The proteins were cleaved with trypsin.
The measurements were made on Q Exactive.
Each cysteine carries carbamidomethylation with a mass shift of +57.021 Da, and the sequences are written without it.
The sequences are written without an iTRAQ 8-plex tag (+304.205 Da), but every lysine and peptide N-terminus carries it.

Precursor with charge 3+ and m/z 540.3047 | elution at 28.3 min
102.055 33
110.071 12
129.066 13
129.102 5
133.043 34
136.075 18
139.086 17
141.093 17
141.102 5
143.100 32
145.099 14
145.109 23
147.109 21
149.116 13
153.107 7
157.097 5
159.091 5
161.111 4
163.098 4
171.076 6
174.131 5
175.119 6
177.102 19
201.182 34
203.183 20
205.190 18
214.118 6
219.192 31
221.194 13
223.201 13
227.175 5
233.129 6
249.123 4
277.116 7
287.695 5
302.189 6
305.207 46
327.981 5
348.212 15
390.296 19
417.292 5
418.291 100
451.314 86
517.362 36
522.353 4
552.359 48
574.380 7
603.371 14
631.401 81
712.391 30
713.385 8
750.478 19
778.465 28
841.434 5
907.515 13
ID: IVGGFECTK - firm
Mods: only the fixed ones
Error: -5.4 ppm
Bond coverage: 8 of 8
From protein: trypsin (A0A219KP13)
Order not fixed by the main ion series: none
Annotated peaks: 418.291 (b1), 451.314 (y1), 631.401 (b4), 552.359 (y2), 305.207 (intact tag), 517.362 (b2), 133.043 (immonium C(cam)), 102.055 (immonium E), 712.391 (y3), 778.465 (b5), 390.296 (a1), 750.478 (a5), 907.515 (b6), 277.116 (int FE), 574.380 (b3), 214.118 (int VGG), 157.097 (int VG), 841.434 (y4), 129.102 (int VG-CO)